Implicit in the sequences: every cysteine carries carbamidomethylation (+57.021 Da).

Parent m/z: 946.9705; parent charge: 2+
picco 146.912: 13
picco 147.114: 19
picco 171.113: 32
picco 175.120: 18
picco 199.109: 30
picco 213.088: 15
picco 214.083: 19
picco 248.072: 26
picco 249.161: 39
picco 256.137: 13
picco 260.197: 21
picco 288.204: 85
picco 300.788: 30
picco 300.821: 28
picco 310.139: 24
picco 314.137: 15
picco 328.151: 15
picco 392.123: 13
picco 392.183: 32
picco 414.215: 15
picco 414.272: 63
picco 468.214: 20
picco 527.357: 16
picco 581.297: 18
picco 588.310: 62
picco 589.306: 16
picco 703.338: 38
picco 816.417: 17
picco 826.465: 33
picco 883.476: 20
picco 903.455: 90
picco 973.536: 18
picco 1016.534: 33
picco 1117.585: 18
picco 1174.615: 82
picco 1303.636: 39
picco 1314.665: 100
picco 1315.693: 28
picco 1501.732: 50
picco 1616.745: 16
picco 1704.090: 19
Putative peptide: LYDPTEGTISIDGQDIR, probability 0.99
Calculated mass: 1891.9163 Da
Error: +5.3 ppm
Bond coverage: 12 of 16
Fragment matches:
picco 146.912: 13 ?
picco 147.114: 19 ?
picco 171.113: 32 internal-PT-28
picco 175.120: 18 y1
picco 199.109: 30 internal-PT
picco 213.088: 15 internal-DP
picco 214.083: 19 ?
picco 248.072: 26 ?
picco 249.161: 39 a2
picco 256.137: 13 ?
picco 260.197: 21 ?
picco 288.204: 85 y2
picco 300.788: 30 ?
picco 300.821: 28 ?
picco 310.139: 24 internal-PTE-18
picco 314.137: 15 internal-DPT
picco 328.151: 15 internal-PTE
picco 392.123: 13 ?
picco 392.183: 32 b3
picco 414.215: 15 ?
picco 414.272: 63 ?
picco 468.214: 20 ?
picco 527.357: 16 ?
picco 581.297: 18 ?
picco 588.310: 62 y5
picco 589.306: 16 ?
picco 703.338: 38 y6
picco 816.417: 17 y7
picco 826.465: 33 ?
picco 883.476: 20 ?
picco 903.455: 90 y8
picco 973.536: 18 ?
picco 1016.534: 33 y9
picco 1117.585: 18 y10
picco 1174.615: 82 y11
picco 1303.636: 39 y12
picco 1314.665: 100 ?
picco 1315.693: 28 ?
picco 1501.732: 50 y14
picco 1616.745: 16 y15
picco 1704.090: 19 ?

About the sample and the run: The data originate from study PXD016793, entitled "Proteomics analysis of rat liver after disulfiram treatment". Material from Rattus norvegicus was analysed. Recorded for this sample: strain: Sprague-Dawley; material: liver; treatment: disulfiram; dose: 100 mg/kg body weight; medium: standard diet; time: 12 weeks. Cleavage enzyme: trypsin. Spectra from Q Exactive, fragmentation method HCD.